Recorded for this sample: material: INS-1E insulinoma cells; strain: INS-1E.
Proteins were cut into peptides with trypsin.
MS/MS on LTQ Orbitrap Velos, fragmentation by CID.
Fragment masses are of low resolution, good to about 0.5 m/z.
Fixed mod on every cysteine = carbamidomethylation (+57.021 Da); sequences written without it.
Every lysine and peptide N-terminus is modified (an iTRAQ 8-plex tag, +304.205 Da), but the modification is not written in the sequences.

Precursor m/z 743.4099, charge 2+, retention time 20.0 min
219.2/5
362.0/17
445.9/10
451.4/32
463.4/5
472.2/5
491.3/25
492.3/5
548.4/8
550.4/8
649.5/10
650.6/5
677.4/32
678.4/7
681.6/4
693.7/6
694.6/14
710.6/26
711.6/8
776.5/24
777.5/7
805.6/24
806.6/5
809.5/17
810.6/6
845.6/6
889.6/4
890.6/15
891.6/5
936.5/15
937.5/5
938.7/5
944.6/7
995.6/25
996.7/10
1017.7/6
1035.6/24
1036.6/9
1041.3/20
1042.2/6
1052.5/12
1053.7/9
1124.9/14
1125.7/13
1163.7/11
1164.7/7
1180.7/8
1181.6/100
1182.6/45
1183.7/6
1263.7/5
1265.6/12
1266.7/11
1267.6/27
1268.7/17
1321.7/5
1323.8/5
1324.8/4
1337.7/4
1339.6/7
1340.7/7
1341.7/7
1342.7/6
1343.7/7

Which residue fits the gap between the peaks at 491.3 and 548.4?
A gap of 57.1 fits glycine (G), residue mass 57.0.

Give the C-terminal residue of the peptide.
Lysine, symbol K.

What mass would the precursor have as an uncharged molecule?
The expression (m/z − 1.00728) × 2 evaluates to 1484.805 Da.

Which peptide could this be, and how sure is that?
GEGEVCVK
Match probability: 0.99

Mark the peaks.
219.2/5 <n/a>
362.0/17 <n/a>
445.9/10 <n/a>
451.4/32 <y1>
463.4/5 <a2>
472.2/5 <n/a>
491.3/25 <b2>
492.3/5 <b2 isotope>
548.4/8 <b3>
550.4/8 <y2>
649.5/10 <a4>
650.6/5 <n/a>
677.4/32 <b4>
678.4/7 <b4 isotope>
681.6/4 <n/a>
693.7/6 <n/a>
694.6/14 <n/a>
710.6/26 <y3>
711.6/8 <y3 isotope>
776.5/24 <b5>
777.5/7 <b5 isotope>
805.6/24 <n/a>
806.6/5 <n/a>
809.5/17 <y4>
810.6/6 <y4 isotope>
845.6/6 <n/a>
889.6/4 <n/a>
890.6/15 <n/a>
891.6/5 <n/a>
936.5/15 <b6>
937.5/5 <b6 isotope>
938.7/5 <n/a>
944.6/7 <n/a>
995.6/25 <y6>
996.7/10 <y6 isotope>
1017.7/6 <b7-H2O>
1035.6/24 <b7>
1036.6/9 <b7 isotope>
1041.3/20 <n/a>
1042.2/6 <n/a>
1052.5/12 <n/a>
1053.7/9 <n/a>
1124.9/14 <n/a>
1125.7/13 <n/a>
1163.7/11 <n/a>
1164.7/7 <n/a>
1180.7/8 <n/a>
1181.6/100 <n/a>
1182.6/45 <n/a>
1183.7/6 <n/a>
1263.7/5 <n/a>
1265.6/12 <n/a>
1266.7/11 <n/a>
1267.6/27 <n/a>
1268.7/17 <n/a>
1321.7/5 <n/a>
1323.8/5 <n/a>
1324.8/4 <n/a>
1337.7/4 <n/a>
1339.6/7 <n/a>
1340.7/7 <n/a>
1341.7/7 <n/a>
1342.7/6 <n/a>
1343.7/7 <n/a>

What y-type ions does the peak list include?
y1, y2, y3, y4 and y6.

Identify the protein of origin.
Long-chain-fatty-acid--CoA ligase 1 (Acsl1, P18163, Rattus norvegicus), residues 505 to 512.